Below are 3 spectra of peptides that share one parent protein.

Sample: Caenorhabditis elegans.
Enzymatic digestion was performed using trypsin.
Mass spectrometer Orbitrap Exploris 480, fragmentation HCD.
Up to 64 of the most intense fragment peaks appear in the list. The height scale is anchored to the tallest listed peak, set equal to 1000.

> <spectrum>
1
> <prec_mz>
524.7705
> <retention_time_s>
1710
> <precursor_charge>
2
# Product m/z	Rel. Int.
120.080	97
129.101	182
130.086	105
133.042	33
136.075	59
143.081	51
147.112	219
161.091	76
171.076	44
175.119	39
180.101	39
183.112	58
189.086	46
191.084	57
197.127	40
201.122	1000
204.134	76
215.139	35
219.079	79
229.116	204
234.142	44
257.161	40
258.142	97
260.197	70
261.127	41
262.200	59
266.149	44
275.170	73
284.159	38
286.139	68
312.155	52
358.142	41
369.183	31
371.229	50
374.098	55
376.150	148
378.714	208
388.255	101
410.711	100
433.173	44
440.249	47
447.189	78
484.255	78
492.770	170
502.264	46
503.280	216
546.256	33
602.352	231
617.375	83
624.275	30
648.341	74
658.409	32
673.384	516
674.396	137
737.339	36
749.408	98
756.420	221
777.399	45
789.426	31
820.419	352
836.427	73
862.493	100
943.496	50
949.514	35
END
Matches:
  DLM[Oxidation]AVDLQK - 99%
Fragment assignments:
mz,ion
201.122,a2
673.384,y6
820.419,y7
602.352,y5
756.420,y7-CH4SO
147.112,y1
503.280,y4
378.714,y7-CH4SO^2+
229.116,b2
129.101,y1-H2O
492.770,prec-CH4SO^2+
376.150,b3
130.086,y1-NH3
388.255,y3
410.711,y7^2+
258.142,y2-NH3
219.079,int(M[Oxidation]A)
447.189,b4
275.170,y2
286.139,int(AVD)
191.084,int(M[Oxidation]A-CO)
312.155,b3-CH4SO
371.229,y3-NH3
433.173,int(M[Oxidation]AVD)
358.142,b3-H2O
261.127,int(LM[Oxidation])
257.161,y2-H2O
546.256,b5

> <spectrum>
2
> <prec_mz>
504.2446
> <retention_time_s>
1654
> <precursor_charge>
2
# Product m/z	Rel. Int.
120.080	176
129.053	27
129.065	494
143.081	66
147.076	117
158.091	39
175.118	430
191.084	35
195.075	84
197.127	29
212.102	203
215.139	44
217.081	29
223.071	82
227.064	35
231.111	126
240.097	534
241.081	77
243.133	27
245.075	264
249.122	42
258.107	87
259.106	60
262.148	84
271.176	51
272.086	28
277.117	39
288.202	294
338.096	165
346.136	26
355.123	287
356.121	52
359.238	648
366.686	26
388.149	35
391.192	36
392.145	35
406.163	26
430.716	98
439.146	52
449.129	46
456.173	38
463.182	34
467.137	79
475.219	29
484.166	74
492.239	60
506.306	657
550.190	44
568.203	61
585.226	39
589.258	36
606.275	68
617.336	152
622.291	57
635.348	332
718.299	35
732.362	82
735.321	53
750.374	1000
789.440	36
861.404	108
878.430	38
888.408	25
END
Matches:
  EQDEFAIR - 99%
Fragment assignments:
mz,ion
750.374,y6
506.306,y4
359.238,y3
240.097,b2-H2O
175.118,y1
635.348,y5
288.202,y2
355.123,b3-H2O
245.075,int(DE)
120.080,imm(F)
617.336,y5-H2O
861.404,y7-NH3
430.716,y7-H2O^2+
258.107,b2
732.362,y6-H2O
241.081,b2-NH3
484.166,b4-H2O
259.106,int(EF-H2O)
271.176,y2-NH3
249.122,int(EF-CO)
277.117,int(EF)
158.091,y1-NH3
878.430,y7
392.145,int(DEF)
227.064,int(DE-H2O)
463.182,int(DEFA)
217.081,int(DE-CO)
366.686,y6-H2O^2+

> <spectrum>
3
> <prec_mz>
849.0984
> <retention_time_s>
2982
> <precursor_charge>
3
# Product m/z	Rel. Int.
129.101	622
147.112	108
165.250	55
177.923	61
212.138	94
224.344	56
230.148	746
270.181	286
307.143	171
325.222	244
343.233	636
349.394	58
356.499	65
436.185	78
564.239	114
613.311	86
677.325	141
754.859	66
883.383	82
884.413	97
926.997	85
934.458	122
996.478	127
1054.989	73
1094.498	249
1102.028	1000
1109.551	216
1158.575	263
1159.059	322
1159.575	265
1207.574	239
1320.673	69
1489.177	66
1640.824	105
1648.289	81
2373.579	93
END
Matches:
  TKLPYEQLDHIIC[Carbamidomethyl]GTVIQEC[Carbamidomethyl]K - 99%
Fragment assignments:
mz,ion
1102.028,y18^2+
230.148,b2
343.233,b3
129.101,y1-H2O
1158.575,y19^2+
1094.498,y9
325.222,b3-H2O
1207.574,y10
307.143,y2
677.325,y5
934.458,y8
564.239,y4
147.112,y1
212.138,b2-H2O
613.311,b10^2+
436.185,y3
1320.673,y11

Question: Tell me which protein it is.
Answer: Probable 3-ketoacyl-CoA thiolase (hadb-1, P34255).

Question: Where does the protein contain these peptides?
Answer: DLMAVDLQK (45-53), TKLPYEQLDHIICGTVIQECK (63-83), EQDEFAIR (212-219).

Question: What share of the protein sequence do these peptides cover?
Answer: In residues: 38 of 448, or 8%.